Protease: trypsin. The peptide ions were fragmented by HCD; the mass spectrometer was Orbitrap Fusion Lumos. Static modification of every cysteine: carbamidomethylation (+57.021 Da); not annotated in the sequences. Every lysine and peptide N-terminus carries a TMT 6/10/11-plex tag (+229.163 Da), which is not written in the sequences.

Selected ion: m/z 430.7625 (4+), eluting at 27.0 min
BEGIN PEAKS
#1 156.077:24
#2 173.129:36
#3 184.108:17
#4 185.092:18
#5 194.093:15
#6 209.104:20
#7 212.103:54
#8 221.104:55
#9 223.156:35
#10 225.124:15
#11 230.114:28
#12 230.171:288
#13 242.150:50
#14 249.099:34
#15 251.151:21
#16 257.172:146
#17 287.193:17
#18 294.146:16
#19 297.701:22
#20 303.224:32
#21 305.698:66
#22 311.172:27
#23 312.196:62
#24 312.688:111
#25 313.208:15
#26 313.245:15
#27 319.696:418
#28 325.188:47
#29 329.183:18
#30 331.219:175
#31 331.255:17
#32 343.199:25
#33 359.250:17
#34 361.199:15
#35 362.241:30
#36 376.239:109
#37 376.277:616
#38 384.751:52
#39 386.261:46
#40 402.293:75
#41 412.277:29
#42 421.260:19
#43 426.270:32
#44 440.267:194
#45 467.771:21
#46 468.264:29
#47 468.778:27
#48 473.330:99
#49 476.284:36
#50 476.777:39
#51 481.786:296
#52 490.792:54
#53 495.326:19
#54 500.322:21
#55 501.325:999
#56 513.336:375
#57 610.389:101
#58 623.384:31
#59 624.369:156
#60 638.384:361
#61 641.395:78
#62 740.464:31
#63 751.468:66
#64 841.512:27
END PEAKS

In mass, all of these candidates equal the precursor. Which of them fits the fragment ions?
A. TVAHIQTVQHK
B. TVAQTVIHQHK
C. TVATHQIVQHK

The answer is A, TVAHIQTVQHK. Matched ions (b and y): 15 for A, 6 for B and 8 for C.

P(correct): 99%
Matched peaks: 501.325: b3 | 376.277: y1 | 319.696: b4^2 | 513.336: y2 | 638.384: b4 | 481.786: b7-H2O^2 | 230.171: intact tag | 440.267: b6^2 | 331.219: b1 | 624.369: y3-NH3 | 257.172: y2^2 | 312.688: y3-NH3^2 | 376.239: b5^2 | 610.389: a4 | 473.330: a3 | 641.395: y3 | 402.293: a2 | 751.468: b5 | 212.103: int QT-H2O | 490.792: b7^2 | 242.150: int IQ | 325.188: int IQT-H2O | 476.777: y6-NH3^2 | 476.284: y6-H2O^2 | 223.156: int HI-CO | 303.224: a1 | 740.464: y4 | 623.384: y3-H2O | 412.277: b2-H2O | 230.114: int QT | 841.512: y5 | 311.172: int QTV-H2O | 343.199: int IQT | 251.151: int HI | 209.104: int AH | 421.260: y5^2 | 495.326: y2-H2O | 329.183: int QTV | 359.250: y1-NH3